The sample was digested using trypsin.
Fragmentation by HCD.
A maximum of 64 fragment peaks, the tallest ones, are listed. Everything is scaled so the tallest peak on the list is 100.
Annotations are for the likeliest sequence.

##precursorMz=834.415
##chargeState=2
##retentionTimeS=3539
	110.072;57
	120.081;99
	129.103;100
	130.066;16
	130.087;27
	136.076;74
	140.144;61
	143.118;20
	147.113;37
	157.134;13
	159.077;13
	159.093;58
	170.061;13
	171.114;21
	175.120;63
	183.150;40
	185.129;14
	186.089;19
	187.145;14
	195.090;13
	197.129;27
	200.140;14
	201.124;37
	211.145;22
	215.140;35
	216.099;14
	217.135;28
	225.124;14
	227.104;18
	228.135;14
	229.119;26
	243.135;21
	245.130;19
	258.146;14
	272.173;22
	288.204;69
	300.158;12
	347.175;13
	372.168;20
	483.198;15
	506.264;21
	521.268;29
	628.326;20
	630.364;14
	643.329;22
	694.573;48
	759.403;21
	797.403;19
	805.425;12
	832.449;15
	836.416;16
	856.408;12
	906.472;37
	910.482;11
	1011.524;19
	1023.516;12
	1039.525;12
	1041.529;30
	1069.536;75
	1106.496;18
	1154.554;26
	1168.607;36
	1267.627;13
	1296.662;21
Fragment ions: 175.120 y1 | 288.204 y2 | 630.364 y5 | 759.403 y6 | 906.472 y7 | 1069.536 y8 | 1168.607 y9 | 1296.662 y10 | 372.168 b3 | 483.198 b4-NH3 | 120.081 imm(F) | 136.076 imm(Y) | 159.093 imm(W)
Match: WGQQVYFENLDIR (prob. 0.99)
Chemical formula: C77H110N20O22 | Monoisotopic mass: 1666.8104 Da | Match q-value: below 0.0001 | Precursor neutral mass: 1666.815 Da